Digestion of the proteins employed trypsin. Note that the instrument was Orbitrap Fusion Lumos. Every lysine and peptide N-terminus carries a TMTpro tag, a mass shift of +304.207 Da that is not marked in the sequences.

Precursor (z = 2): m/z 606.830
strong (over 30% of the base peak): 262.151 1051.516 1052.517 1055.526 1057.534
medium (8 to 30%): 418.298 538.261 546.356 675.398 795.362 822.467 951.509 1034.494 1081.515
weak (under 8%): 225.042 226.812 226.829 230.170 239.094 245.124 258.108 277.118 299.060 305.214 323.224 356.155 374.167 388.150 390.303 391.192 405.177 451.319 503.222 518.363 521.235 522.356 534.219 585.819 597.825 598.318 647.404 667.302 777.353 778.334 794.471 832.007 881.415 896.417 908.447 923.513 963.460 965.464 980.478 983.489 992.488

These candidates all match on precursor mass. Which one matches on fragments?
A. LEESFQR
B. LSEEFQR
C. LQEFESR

The answer is C. Number of matched b and y ions: 2 for A, 2 for B and 10 for C.

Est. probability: 0.99
Peak annotations: {"y2-NH3+": 245.124, "y2+": 262.151, "intact tag": 305.214, "y3-NH3+": 374.167, "a1+": 390.303, "y3+": 391.192, "int. QEF": 405.177, "b1+": 418.298, "a2+": 518.363, "y4-NH3+": 521.235, "int. QEFE": 534.219, "y4+": 538.261, "b2+": 546.356, "precursor-H2O++": 597.825, "precursor-NH3++": 598.318, "a3+": 647.404, "y5+": 667.302, "b3+": 675.398, "y6-H2O+": 777.353, "y6-NH3+": 778.334, "a4+": 794.471, "y6+": 795.362, "b4+": 822.467, "a5+": 923.513, "b5+": 951.509}